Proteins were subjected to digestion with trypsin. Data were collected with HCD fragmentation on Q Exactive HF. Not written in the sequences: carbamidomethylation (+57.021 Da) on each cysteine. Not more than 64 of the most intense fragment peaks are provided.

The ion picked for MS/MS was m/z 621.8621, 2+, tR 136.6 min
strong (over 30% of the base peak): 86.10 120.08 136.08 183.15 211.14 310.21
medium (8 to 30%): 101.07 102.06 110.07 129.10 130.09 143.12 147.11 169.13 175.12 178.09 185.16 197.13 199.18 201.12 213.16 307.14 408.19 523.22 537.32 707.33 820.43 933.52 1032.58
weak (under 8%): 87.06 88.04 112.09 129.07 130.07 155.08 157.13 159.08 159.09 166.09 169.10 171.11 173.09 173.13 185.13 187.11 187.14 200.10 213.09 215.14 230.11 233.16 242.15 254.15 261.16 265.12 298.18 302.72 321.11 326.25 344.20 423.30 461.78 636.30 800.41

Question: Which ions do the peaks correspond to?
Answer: 147.11 (y1 +K), 307.14 (y2 +C), 408.19 (y3 +T), 523.22 (y4 +D), 636.30 (y5 +L), 707.33 (y6 +A), 820.43 (y7 +I), 933.52 (y8 +L), 1032.58 (y9 +V), 211.14 (b2 +PL), 310.21 (b3 +V), 423.30 (b4 +L), 129.10 (y1-H2O), 130.09 (y1-NH3), 183.15 (a2), 157.13 (internal-IA-CO), 185.13 (internal-IA), 185.16 (internal-LV-CO), 213.16 (internal-LV), 326.25 (internal-LVL), 86.10 (imm L/I), 88.04 (imm D)

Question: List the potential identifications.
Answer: PLVLIALDTCK (99%)

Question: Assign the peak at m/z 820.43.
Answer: The identity of the m/z 820.43 peak is y7: the last 7 residues (IALDTCK), charge 1+.

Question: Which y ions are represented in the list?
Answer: y1, y2, y3, y4, y5, y6, y7, y8 and y9.

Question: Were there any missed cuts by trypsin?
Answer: No site was missed.

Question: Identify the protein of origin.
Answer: phosphoglucomutase (alpha-D-glucose-1,6-bisphosphate-dependent) (pgm-1, Q21742, Caenorhabditis elegans), residues 544 to 554.